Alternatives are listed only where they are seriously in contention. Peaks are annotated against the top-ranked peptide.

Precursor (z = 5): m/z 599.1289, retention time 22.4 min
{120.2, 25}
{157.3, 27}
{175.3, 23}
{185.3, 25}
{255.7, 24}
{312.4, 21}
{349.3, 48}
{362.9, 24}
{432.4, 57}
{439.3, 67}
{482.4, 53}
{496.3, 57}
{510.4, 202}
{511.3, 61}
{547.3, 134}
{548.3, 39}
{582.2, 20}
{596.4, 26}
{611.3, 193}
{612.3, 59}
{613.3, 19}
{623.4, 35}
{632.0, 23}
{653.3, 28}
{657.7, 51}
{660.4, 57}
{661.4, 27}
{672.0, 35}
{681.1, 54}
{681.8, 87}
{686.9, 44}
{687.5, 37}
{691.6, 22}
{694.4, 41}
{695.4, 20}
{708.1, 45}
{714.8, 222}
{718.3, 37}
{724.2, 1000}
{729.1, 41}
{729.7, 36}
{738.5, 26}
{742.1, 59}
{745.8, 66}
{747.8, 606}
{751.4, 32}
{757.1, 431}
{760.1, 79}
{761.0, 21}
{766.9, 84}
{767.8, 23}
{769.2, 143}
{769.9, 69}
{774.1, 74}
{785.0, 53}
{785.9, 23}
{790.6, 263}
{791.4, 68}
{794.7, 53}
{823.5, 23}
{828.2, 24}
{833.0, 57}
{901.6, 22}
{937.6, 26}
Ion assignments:
y3 349.3
b4 439.3
y4 496.3
b5 510.4
b5 iso1 511.3
y5 611.3
y5 iso1 612.3
b6 623.4
b7 694.4
b7 iso1 695.4
y6 or b20+++ 724.2
b21+++ 757.1
y20+++ 766.9
y21+++ or b8-NH3 790.6
y7 823.5
Candidates, best first: {"RAPNAIALLDRPVVTRPEAQVIDM[+15.9949]SSR": 0.99}
Formula: C127H219N41O40S; Precursor mass error: -0.1 ppm; Backbone bonds with an ion: 9 of 26; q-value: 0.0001; Organism: Drosophila melanogaster; Measured neutral mass: 2990.608 Da

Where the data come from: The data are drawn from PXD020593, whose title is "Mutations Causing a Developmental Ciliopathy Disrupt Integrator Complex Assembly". Species listed for the study: Drosophila melanogaster and Homo sapiens. The sample: strain: S2. The peptides come from proteins digested with trypsin. Instrument | Orbitrap Fusion. Fragment m/z values are accurate only to about 0.5.